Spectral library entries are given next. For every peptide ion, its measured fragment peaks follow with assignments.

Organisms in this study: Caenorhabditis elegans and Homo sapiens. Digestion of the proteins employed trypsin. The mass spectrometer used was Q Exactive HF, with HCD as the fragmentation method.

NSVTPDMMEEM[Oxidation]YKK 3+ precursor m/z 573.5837
- "230.08","100"
- "802.40","60"
- "575.28","46"
- "129.10","41" = y1-H2O
- "213.09","36"
- "688.36","33"
- "202.08","29" = b2
- "147.11","26" = y1
- "175.12","22"
- "174.09","22" = a2
- "446.23","20"
- "185.06","18" = b2-NH3
- "130.09","17" = y1-NH3
- "212.07","17"
- "317.19","16"
- "213.03","16"
- "298.14","14"
- "136.08","13" = Imm-Y
- "214.12","13"
- "159.11","13"
- "212.10","13"
- "915.49","13"
- "974.43","13" = y7
- "228.13","12"
- "785.38","12"
- "213.05","12"
- "218.15","12"
- "200.14","11"
- "1041.49","11"
- "659.28","11" = y10++
- "314.13","10" = internal TPD
- "344.12","10" = internal PDM
- "185.09","10"
- "343.16","10"
- "173.13","10"
- "201.12","10"
- "157.06","9"
- "171.11","9"
- "187.11","9"
- "129.07","9"
- "910.43","9" = y7-CH4SO
- "120.08","8"
- "835.47","8"
- "301.15","8" = b3
- "283.14","8" = b3-H2O
- "195.04","8"
- "159.09","8"
- "1105.47","7" = y8
- "1040.50","7"
- "843.39","7" = y6
- "714.35","7" = y5
- "167.08","7"
- "742.37","7"
- "169.10","7"
- "280.13","6"
- "215.14","6"
- "242.15","6"
- "199.11","6"
- "246.16","6"
- "239.10","6"
- "813.37","6"
- "779.39","6" = y6-CH4SO
- "184.07","6" = b2-H2O
- "156.08","6"
Reliability: very high